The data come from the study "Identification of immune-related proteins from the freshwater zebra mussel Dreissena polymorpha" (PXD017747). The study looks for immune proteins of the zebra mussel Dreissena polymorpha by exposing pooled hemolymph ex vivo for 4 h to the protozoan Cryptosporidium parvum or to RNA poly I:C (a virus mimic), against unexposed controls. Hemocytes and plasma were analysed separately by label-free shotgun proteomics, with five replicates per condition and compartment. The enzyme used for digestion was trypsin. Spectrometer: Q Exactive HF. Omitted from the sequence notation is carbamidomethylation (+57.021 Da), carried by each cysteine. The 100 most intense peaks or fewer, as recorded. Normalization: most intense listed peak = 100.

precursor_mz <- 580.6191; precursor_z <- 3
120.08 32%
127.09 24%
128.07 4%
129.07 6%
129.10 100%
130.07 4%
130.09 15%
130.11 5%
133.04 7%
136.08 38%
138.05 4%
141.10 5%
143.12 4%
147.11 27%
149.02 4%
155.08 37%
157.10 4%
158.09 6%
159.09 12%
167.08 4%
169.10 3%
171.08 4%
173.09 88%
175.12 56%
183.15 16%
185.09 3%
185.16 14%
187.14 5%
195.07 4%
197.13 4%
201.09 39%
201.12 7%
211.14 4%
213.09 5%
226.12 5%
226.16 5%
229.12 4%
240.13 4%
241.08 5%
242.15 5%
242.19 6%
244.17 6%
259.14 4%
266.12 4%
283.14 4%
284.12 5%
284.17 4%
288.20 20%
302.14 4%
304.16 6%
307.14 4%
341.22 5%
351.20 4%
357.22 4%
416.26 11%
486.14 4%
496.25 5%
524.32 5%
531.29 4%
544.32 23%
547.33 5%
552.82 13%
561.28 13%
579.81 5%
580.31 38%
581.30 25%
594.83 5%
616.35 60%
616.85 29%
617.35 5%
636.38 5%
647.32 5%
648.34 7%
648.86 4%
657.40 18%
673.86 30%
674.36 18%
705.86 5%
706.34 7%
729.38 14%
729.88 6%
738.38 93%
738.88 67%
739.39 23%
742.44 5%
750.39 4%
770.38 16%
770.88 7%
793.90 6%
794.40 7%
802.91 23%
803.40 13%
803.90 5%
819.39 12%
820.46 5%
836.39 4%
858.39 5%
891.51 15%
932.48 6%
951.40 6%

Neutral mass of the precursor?
1738.835 Da, which is the difference m/z − 1.00728 multiplied by 3.

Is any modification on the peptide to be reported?
Yes (oxidation on M6).

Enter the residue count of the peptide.
14 amino acid residues.

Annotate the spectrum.
y12-CH4SO 2+ (738.38); a2 (173.09); y12-CH4SO 2+ M+1 (738.88); y10-CH4SO 2+ (616.35); y1 (175.12); b2 (201.09); Imm-Y (136.08); y11-CH4SO 2+ (673.86); y10-CH4SO 2+ M+1 (616.85); y4 (544.32); y12-CH4SO 2+ M+2 (739.39); y2 (288.20); y11-CH4SO 2+ M+1 (674.36); y5 (657.40); y12 2+ (770.38); y7 (891.51); y3 (416.26); y12 2+ M+1 (770.88); y10 2+ (648.34); y1-NH3 (158.09); y6 (820.46); y11 2+ (705.86); y10-CH4SO 2+ M+2 (617.35)

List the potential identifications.
AEEDTM(ox)RAYLQQIR [0.99]